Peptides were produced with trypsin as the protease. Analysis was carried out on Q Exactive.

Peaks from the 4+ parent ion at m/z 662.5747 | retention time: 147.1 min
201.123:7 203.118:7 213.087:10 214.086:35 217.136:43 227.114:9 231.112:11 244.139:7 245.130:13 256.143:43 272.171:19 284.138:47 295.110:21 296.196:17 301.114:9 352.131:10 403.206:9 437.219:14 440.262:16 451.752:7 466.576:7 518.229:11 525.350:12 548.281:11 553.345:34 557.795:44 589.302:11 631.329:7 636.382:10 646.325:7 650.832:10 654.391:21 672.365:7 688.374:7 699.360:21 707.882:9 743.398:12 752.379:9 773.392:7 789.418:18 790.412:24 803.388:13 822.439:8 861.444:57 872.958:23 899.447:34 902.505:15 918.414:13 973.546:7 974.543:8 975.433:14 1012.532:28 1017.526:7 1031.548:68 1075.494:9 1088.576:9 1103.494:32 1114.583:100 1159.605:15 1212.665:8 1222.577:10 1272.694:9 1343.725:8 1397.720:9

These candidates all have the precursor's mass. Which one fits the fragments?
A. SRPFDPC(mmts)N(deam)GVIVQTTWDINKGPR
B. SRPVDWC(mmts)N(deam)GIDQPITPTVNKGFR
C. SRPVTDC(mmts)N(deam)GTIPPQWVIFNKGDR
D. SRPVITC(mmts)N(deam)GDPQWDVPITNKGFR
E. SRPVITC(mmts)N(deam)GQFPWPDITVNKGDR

Option E. A count of matched b and y ions gives 3 for A, 2 for B, 3 for C, 7 for D and 20 for E.

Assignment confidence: 99%
Labelled peaks: {"1114.583": "y10", "557.795": "y10 2+", "553.345": "b5", "1103.494": "b10", "699.360": "y12 2+", "654.391": "b6", "789.418": "y7", "440.262": "b4", "902.505": "y8", "975.433": "b9", "918.414": "b8", "803.388": "b7", "525.350": "a5", "589.302": "y5", "636.382": "b6-H2O", "650.832": "y11 2+", "301.114": "int(N(deam)GQ)", "1075.494": "a10", "1397.720": "y12", "227.114": "b2-NH3", "451.752": "y8 2+", "1017.526": "y9", "466.576": "y12 3+", "244.139": "b2", "688.374": "y6"}